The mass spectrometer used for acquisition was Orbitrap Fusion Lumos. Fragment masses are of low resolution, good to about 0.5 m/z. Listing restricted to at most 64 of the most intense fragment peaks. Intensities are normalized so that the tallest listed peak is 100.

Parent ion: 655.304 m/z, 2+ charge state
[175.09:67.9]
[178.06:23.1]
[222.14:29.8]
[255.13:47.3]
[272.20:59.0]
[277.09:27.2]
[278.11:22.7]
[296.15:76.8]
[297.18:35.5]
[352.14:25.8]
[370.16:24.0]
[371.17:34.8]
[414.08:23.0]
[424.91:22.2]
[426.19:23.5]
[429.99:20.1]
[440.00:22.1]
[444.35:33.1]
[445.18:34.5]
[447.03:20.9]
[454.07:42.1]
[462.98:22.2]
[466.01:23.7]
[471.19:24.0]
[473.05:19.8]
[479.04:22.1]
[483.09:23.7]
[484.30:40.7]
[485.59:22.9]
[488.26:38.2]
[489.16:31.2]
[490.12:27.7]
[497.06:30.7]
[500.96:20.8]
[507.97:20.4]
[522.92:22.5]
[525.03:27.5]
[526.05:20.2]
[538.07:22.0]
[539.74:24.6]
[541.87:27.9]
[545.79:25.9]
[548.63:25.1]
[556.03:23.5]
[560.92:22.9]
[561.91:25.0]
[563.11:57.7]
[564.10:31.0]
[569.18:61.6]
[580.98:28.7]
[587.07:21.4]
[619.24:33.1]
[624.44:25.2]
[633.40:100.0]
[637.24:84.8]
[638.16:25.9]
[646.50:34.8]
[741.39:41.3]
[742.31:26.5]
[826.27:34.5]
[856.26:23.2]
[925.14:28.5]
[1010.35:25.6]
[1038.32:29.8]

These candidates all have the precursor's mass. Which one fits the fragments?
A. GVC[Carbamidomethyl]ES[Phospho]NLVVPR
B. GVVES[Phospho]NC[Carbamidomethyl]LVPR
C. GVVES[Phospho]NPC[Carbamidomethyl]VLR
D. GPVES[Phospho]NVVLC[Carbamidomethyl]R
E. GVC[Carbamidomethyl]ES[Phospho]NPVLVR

B, GVVES[Phospho]NC[Carbamidomethyl]LVPR.

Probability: 0.99
Ions assigned: 175.09 y1 | 272.20 y2 | 371.17 y3 | 484.30 y4 | 646.50 prec-18^2 | 826.27 b7 | 1038.32 b9